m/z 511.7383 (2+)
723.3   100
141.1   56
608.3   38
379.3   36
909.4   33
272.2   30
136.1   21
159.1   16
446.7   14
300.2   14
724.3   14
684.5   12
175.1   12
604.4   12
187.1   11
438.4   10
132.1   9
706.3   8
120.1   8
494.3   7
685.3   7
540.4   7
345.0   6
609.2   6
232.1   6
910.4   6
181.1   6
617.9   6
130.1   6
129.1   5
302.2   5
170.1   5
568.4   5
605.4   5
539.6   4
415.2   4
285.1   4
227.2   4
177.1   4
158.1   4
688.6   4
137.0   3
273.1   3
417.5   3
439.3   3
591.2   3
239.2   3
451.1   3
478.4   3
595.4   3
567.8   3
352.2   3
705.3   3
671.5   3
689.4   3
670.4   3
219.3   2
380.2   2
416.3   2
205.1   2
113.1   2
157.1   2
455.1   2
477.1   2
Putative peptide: IWDNDFGR
Confidence: 99%
Next best: none close
PTMs: none; Formula: C46H63N13O14; Monoisotopic mass: 1021.4617 Da; Protein: Phosphoribosylaminoimidazole-succinocarboxamide synthase (purC, A0A147I058)
Ions assigned: y6 at 723.3; y5 at 608.3; y3 at 379.3; y7 at 909.4; a2 at 272.2; Imm-W at 159.1; b2 at 300.2; y6 isotope at 724.3; y1 at 175.1; y6-NH3 at 706.3; Imm-F at 120.1; y4 at 494.3; y5 isotope at 609.2; y2 at 232.1; y7 isotope at 910.4; b3 at 415.2; y1-NH3 at 158.1; y5-NH3 at 591.2; y6-H2O at 705.3; y3 isotope at 380.2; y1-H2O at 157.1

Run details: Species listed for the study: Rhizobium sp. Leaf68 and Sphingomonas sp. Leaf257. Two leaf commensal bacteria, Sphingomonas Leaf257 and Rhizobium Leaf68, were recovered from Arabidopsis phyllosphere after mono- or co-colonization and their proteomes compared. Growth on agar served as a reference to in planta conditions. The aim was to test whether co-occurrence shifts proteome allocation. Digestion was done with trypsin. Spectra were recorded on Orbitrap Fusion using HCD fragmentation. Fragment m/z values are accurate only to about 0.5.